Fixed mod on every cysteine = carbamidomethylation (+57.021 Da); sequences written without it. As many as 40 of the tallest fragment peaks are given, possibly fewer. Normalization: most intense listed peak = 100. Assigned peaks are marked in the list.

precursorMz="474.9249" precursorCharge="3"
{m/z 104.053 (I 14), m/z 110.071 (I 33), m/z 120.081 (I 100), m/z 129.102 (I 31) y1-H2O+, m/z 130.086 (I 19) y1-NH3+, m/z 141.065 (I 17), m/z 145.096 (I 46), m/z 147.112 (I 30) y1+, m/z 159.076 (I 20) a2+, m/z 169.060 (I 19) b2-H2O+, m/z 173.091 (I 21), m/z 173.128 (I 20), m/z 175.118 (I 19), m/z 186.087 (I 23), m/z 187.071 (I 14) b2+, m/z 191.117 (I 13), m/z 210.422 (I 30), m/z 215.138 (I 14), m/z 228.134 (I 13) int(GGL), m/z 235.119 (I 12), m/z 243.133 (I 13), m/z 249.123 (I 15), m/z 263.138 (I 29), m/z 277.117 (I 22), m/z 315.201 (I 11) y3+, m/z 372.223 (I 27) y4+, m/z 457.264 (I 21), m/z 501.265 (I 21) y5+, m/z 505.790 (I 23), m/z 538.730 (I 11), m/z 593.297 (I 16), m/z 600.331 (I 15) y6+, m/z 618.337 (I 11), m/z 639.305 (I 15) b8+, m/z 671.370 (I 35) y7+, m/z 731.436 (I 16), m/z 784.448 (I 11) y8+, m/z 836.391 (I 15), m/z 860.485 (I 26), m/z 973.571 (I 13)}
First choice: DAGPGGLAIAVEGPAK [almost certain]
Molecular formula: C62H103N17O21; Monoisotopic mass: 1421.7514 Da; Matched intensity: 32%; Cleavages seen: 8 of 15; Precursor neutral mass: 1421.753 Da; Order taken from the database: D1-A2, G3-A8, P14-A15

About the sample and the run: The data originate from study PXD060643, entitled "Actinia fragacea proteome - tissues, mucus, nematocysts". Organism of origin: Actinia fragacea. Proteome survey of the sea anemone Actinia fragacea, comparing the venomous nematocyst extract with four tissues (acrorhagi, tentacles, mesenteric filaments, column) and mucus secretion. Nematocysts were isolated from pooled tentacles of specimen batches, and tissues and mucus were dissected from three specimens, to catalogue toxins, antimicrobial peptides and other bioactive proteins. Recorded for this sample: extract: SDT buffer protein extract, trypsin digest. Proteins were subjected to digestion with trypsin. MS/MS acquired on Q Exactive HF.